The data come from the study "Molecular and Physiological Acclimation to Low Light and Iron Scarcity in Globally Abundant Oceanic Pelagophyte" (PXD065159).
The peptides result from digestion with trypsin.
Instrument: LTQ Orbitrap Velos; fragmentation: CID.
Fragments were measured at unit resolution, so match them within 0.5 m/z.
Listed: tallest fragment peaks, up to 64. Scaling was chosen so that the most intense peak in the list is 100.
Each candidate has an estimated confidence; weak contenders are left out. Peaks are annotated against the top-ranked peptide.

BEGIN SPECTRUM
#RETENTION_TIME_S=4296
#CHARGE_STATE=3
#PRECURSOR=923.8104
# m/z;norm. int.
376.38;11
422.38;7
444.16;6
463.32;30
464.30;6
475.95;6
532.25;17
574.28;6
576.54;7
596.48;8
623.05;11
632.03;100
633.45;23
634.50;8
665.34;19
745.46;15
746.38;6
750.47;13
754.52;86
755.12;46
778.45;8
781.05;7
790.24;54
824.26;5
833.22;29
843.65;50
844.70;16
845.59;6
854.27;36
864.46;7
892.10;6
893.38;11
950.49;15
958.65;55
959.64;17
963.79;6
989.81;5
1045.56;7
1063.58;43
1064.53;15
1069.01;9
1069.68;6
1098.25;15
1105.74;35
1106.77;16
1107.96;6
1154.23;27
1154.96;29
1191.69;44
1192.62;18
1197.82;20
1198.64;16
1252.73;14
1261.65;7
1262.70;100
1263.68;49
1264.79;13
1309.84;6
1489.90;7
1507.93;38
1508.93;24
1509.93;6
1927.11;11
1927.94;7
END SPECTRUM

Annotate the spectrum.
376.38 = y1; 422.38 = y6(2+); 463.32 = y2; 464.30 = y2 M+1; 475.95 = b8(2+); 532.25 = b9(2+); 574.28 = b4; 576.54 = y3; 596.48 = b10(2+); 623.05 = b11-H2O(2+); 632.03 = b11(2+); 633.45 = y4; 634.50 = y4 M+1; 745.46 = y12-H2O(2+); 750.47 = a6 or b14-H2O(2+); 754.52 = y12(2+); 778.45 = b6; 781.05 = y13-H2O(2+); 790.24 = y13(2+); 833.22 = b15(2+); 843.65 = y6; 844.70 = y6 M+1; 854.27 = y14(2+); 893.38 = b7; 950.49 = b8; 958.65 = y7; 959.64 = y7 M+1; 1045.56 = b9-H2O; 1063.58 = b9; 1064.53 = b9 M+1; 1069.01 = b19(2+); 1105.74 = y8; 1106.77 = y8 M+1; 1154.23 = b21(2+); 1191.69 = b10; 1192.62 = b10 M+1; 1197.82 = b22(2+); 1252.73 = y9; 1262.70 = b11; 1263.68 = b11 M+1; 1309.84 = y10; 1489.90 = y12-H2O; 1507.93 = y12; 1508.93 = y12 M+1; 1927.11 = b17; 1927.94 = b17 M+1

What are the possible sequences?
[TMT6plex]-ADASGM[Oxidation]DGIQAPTGFFDPLGLSK[TMT6plex] [firm]

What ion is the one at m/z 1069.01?
The ion b19(2+) accounts for m/z 1069.01: the first 19 residues (ADASGMDGIQAPTGFFDPL), charge 2+.

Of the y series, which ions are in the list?
y1, y2, y3, y4, y6, y7, y8, y9, y10, y12, y13 and y14.

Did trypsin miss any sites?
Missed sites: 0.